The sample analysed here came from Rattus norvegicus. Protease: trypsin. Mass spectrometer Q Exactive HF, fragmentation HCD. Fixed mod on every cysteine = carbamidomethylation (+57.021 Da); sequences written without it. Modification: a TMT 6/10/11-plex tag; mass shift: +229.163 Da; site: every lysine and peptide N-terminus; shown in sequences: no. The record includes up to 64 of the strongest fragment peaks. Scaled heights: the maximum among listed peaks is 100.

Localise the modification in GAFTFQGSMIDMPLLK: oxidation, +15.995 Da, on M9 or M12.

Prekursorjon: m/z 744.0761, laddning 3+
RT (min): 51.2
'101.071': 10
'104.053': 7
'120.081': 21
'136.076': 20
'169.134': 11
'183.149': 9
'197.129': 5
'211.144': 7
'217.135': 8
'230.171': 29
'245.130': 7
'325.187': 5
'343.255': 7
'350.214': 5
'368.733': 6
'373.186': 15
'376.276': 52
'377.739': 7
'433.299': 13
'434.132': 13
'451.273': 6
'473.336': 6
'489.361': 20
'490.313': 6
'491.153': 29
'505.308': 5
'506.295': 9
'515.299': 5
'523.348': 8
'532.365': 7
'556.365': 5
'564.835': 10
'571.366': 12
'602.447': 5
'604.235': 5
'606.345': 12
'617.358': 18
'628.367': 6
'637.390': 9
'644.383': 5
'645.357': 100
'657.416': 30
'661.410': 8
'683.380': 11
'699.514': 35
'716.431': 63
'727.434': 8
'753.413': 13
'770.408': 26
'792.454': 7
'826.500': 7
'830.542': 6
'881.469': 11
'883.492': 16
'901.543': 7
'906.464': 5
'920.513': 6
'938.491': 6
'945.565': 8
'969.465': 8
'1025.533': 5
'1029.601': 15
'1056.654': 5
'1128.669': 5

M9 is the site: GAFTFQGSM[Oxidation]IDMPLLK. Ion(s) y5 at 830.542 and y6 at 945.565: match for M9, no match for M12.

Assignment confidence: very high, 98%
Explained peaks:
| m/z | ion |
|---|---|
| 376.28 | y1 |
| 489.36 | y2 |
| 602.45 | y3 |
| 830.54 | y5 |
| 945.57 | y6 |
| 606.35 | b4 |
| 753.41 | b5 |
| 881.47 | b6 |
| 938.49 | b7 |
| 1025.53 | b8 |
| 101.07 | Imm-Q |
| 104.05 | Imm-M |
| 120.08 | Imm-F |
| 230.17 | cleaved tag |